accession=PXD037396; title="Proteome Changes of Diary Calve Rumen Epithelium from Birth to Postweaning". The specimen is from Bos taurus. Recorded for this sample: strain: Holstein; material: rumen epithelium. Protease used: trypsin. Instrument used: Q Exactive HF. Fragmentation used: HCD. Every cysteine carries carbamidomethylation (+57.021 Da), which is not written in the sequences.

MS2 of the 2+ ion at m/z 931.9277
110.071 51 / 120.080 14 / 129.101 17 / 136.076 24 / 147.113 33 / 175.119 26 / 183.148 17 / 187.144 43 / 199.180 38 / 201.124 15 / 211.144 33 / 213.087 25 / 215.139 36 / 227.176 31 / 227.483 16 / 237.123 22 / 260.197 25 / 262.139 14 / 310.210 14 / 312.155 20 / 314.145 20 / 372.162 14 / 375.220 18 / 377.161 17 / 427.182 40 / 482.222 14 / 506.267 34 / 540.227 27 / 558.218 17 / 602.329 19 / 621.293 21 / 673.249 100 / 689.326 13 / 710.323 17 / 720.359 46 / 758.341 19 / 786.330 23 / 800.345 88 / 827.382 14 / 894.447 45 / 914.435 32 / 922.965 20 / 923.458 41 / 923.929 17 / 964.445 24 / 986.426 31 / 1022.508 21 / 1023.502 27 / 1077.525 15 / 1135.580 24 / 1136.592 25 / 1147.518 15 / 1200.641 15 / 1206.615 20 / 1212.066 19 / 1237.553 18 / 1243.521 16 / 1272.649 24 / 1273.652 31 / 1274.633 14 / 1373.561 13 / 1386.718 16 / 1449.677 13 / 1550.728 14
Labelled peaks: 129.101 -> y1-H2O+; 136.076 -> immonium Y; 147.113 -> y1+; 199.180 -> a2+; 227.176 -> b2+; 262.139 -> y2+; 310.210 -> b3-H2O+; 377.161 -> y3+; 540.227 -> y4+; 602.329 -> b5-H2O+; 800.345 -> y6+; 986.426 -> y7+; 1243.521 -> y9+
First choice: LLTYEEQWPYYDDK
Estimated confidence: 0.99
Modifications: none; Chemical formula: C88H119N17O28; Theoretical neutral mass: 1861.8410 Da; Error: -0.1 ppm; Explained intensity: 23%; Bond coverage: 8 of 13; Protein match: Zona occludens protein 1 (TJP1, A0AAA9S4Y0); Protein positions: 1176-1189; Taxon: Bos taurus; Measured neutral mass: 1861.841 Da; Order taken from the database: T3-E5, E6-Q7, P9-Y10